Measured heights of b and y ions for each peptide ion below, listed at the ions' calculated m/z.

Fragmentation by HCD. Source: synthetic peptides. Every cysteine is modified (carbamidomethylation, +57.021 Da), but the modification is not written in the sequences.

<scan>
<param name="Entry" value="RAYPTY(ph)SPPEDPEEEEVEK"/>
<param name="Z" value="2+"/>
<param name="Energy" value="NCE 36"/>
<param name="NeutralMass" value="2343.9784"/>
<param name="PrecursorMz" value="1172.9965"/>
<mz_values>1357.546 988.447 391.209 919.371 1242.519 276.155 891.394 375.224 147.113 832.339 228.146 504.266 589.309 762.352 1426.622 633.309</mz_values>
<intensity_values>100.0 66.0 55.0 44.0 39.0 25.0 25.0 24.0 19.0 15.0 10.0 10.0 9.0 7.0 7.0 6.0</intensity_values>
<label>"b11" "y8" "b3" "b7" "b10" "y2" "y7" "y3" "y1" "b6" "b2" "y4" "b5" "y6" "y12" "y5"</label>
</scan>

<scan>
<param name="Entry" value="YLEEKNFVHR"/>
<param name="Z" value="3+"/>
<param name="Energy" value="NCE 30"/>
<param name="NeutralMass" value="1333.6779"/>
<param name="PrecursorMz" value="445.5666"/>
<mz_values>558.315 312.178 175.119 586.315 411.246 529.773 277.155 800.453 400.730 465.251 929.495 512.261 1058.538 279.661 206.127</mz_values>
<intensity_values>100.0 85.0 73.0 57.0 55.0 52.0 28.0 25.0 24.0 24.0 23.0 8.0 5.0 4.0 3.0</intensity_values>
<label>"y4" "y2" "y1" "y9 2+" "y3" "y8 2+" "b2" "y6" "y6 2+" "y7 2+" "y7" "b8 2+" "y8" "y4 2+" "y3 2+"</label>
</scan>

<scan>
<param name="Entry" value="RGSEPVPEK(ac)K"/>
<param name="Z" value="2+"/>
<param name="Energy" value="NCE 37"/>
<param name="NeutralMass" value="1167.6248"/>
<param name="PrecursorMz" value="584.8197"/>
<mz_values>626.326 317.218 543.314 852.421 147.113 430.204 1022.527 527.257 739.435 446.261 723.378</mz_values>
<intensity_values>100.0 91.0 63.0 61.0 41.0 37.0 17.0 12.0 6.0 5.0 3.0</intensity_values>
<label>"b6" "y2" "y4" "b8" "y1" "b4" "b9" "b5" "y6" "y3" "b7"</label>
</scan>

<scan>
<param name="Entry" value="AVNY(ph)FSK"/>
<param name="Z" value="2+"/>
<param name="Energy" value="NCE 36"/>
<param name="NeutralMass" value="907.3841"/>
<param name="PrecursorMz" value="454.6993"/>
<mz_values>738.286 381.213 234.145 171.113 624.243 147.113 837.354 285.156 528.185</mz_values>
<intensity_values>100.0 69.0 59.0 39.0 38.0 26.0 7.0 4.0 2.0</intensity_values>
<label>"y5" "y3" "y2" "b2" "y4" "y1" "y6" "b3" "b4"</label>
</scan>